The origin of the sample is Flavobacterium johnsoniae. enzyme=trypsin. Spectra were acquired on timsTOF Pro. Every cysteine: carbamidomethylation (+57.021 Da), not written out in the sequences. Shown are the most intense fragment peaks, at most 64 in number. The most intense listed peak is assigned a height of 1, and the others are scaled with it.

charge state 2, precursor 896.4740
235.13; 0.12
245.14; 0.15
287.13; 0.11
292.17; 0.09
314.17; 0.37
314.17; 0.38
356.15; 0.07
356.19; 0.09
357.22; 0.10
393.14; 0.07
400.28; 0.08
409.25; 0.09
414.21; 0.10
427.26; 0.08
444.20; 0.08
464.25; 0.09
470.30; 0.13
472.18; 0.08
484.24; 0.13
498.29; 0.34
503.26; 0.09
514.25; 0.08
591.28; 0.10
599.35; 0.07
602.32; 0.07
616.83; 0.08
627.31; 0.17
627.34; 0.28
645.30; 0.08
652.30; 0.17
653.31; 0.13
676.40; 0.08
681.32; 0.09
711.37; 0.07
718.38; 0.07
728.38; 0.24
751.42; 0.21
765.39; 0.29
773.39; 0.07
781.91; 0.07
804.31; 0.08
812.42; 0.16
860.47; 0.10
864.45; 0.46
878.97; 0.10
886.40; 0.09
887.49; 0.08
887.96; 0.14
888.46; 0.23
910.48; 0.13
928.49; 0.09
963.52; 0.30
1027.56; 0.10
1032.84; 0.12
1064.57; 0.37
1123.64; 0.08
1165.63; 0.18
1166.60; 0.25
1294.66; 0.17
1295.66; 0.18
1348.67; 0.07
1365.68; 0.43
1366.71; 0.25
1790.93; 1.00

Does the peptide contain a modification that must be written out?
No, nothing to report.

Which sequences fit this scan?
#1 IAELAETTVVIETMSGK: 99%

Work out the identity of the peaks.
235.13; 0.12 none
245.14; 0.15 none
287.13; 0.11 none
292.17; 0.09 none
314.17; 0.37 none
314.17; 0.38 b3
356.15; 0.07 none
356.19; 0.09 none
357.22; 0.10 none
393.14; 0.07 none
400.28; 0.08 none
409.25; 0.09 b4-H2O
414.21; 0.10 none
427.26; 0.08 b4
444.20; 0.08 none
464.25; 0.09 none
470.30; 0.13 a5
472.18; 0.08 none
484.24; 0.13 none
498.29; 0.34 b5
503.26; 0.09 none
514.25; 0.08 none
591.28; 0.10 none
599.35; 0.07 none
602.32; 0.07 none
616.83; 0.08 none
627.31; 0.17 none
627.34; 0.28 b6
645.30; 0.08 none
652.30; 0.17 y6
653.31; 0.13 none
676.40; 0.08 none
681.32; 0.09 none
711.37; 0.07 none
718.38; 0.07 none
728.38; 0.24 b7
751.42; 0.21 none
765.39; 0.29 y7
773.39; 0.07 none
781.91; 0.07 none
804.31; 0.08 none
812.42; 0.16 none
860.47; 0.10 none
864.45; 0.46 y8
878.97; 0.10 none
886.40; 0.09 none
887.49; 0.08 none
887.96; 0.14 precursor-NH3²⁺
888.46; 0.23 precursor-NH3²⁺ 13C
910.48; 0.13 b9-H2O
928.49; 0.09 b9
963.52; 0.30 y9
1027.56; 0.10 b10
1032.84; 0.12 none
1064.57; 0.37 y10
1123.64; 0.08 none
1165.63; 0.18 y11
1166.60; 0.25 none
1294.66; 0.17 y12
1295.66; 0.18 y12 13C
1348.67; 0.07 y13-NH3
1365.68; 0.43 y13
1366.71; 0.25 none
1790.93; 1.00 none

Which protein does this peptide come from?
Sec translocon accessory complex subunit YajC (SAMN05444388_10658, A0A1M7C745), residues 55 to 71.

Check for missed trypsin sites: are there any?
Missed cleavages: none.

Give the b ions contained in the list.
b3, b4, b5, b6, b7, b9 and b10.

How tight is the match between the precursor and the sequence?
The calculated m/z equals 896.4741; accordingly, the error equals -0.1 ppm.